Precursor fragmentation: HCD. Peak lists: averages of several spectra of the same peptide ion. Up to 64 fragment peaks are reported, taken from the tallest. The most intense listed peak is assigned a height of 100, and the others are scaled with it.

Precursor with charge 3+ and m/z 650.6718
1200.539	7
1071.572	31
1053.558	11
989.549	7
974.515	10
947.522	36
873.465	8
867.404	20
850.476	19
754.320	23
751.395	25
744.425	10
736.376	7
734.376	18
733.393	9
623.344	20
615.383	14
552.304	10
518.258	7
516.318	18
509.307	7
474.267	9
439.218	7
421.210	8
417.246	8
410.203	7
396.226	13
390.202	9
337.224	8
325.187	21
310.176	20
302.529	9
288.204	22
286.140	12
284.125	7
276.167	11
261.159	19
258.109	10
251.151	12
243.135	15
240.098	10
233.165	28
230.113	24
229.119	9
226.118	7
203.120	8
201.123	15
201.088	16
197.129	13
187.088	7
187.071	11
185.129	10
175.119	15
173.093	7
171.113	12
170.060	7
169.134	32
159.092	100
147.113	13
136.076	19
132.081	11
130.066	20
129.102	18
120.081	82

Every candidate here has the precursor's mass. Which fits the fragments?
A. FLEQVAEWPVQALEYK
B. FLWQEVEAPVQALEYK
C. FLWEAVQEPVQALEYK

The peptide is FLEQVAEWPVQALEYK (A). Matching the b and y ions to the spectrum gives 12 for A, 10 for B and 10 for C.

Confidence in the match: high
Fragment ions: 147.113: y1; 310.176: y2; 439.218: y3; 552.304: y4; 623.344: y5; 751.395: y6; 850.476: y7; 947.522: y8; 474.267: y8^2; 261.159: b2; 390.202: b3; 518.258: b4; 129.102: y1-H2O; 421.210: y3-H2O; 733.393: y6-H2O; 734.376: y6-NH3; 233.165: a2; 169.134: int. PV-CO; 171.113: int. VA; 173.093: int. AE-CO; 185.129: int. AL; 197.129: int. PV; 201.088: int. AE; 230.113: int. EQ-CO; 240.098: int. EQ-H2O; 243.135: int. LE; 258.109: int. EQ; 325.187: int. PVQ; 396.226: int. PVQA; 509.307: int. PVQAL; 120.081: imm. F; 136.076: imm. Y; 159.092: imm. W